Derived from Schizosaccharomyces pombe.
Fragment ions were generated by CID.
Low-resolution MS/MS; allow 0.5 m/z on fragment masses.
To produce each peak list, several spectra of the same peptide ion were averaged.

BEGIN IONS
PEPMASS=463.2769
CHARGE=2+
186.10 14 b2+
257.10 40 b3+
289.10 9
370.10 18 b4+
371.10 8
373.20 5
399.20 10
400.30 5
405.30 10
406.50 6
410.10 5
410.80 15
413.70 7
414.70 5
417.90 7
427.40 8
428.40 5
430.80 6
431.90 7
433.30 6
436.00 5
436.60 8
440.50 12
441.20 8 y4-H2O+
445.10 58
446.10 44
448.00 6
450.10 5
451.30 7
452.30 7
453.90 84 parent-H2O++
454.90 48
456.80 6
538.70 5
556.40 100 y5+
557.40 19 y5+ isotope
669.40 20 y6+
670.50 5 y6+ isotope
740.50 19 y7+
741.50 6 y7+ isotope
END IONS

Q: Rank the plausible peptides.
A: NAAIPSKPK
Match probability: 95%

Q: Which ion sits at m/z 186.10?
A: m/z 186.10 represents b2+, namely the first 2 residues (NA), charge 1+.